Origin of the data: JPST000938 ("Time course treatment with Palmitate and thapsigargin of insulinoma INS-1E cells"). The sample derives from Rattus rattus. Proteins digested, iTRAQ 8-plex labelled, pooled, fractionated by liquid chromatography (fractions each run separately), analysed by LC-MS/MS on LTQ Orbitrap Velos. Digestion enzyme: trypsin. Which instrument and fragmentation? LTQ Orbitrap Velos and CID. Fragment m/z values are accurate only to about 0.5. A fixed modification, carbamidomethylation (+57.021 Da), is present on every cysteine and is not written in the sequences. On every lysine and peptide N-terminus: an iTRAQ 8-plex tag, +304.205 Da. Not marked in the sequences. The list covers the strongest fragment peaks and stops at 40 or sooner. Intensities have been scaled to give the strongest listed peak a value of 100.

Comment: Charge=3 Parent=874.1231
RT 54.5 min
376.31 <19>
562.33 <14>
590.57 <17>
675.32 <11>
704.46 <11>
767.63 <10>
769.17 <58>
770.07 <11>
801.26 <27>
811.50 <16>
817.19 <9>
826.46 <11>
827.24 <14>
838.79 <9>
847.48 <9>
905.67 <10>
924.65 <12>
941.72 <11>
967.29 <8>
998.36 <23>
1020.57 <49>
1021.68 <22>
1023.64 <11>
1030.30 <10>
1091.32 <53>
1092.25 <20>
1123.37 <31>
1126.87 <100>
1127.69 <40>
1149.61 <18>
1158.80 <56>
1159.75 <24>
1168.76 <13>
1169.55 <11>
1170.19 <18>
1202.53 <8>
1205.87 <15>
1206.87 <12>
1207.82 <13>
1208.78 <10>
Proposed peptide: AGELTEDEVERVITIM[Oxidation]QNPR 0.90
Chemical formula: C103[13C]7H186N31[15N]O39S
Monoisotopic mass: 2619.3481 Da
Cleavages seen: 8 of 19
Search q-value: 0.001
Observed mass: 2619.347 Da
Order not shown by the fragments: G2-E3, T5-E6, V9-R11, I13-R20
Matched peaks:
376.31 <19> <b1>
562.33 <14> <b3>
590.57 <17> <?>
675.32 <11> <b4>
704.46 <11> <?>
767.63 <10> <b11^2>
769.17 <58> <?>
770.07 <11> <?>
801.26 <27> <y13^2>
811.50 <16> <?>
817.19 <9> <b12^2>
826.46 <11> <?>
827.24 <14> <?>
838.79 <9> <?>
847.48 <9> <?>
905.67 <10> <b6>
924.65 <12> <?>
941.72 <11> <?>
967.29 <8> <?>
998.36 <23> <?>
1020.57 <49> <b7>
1021.68 <22> <b7+i>
1023.64 <11> <?>
1030.30 <10> <y17^2>
1091.32 <53> <?>
1092.25 <20> <?>
1123.37 <31> <y19^2>
1126.87 <100> <?>
1127.69 <40> <?>
1149.61 <18> <b8>
1158.80 <56> <?>
1159.75 <24> <?>
1168.76 <13> <?>
1169.55 <11> <?>
1170.19 <18> <?>
1202.53 <8> <?>
1205.87 <15> <?>
1206.87 <12> <?>
1207.82 <13> <?>
1208.78 <10> <?>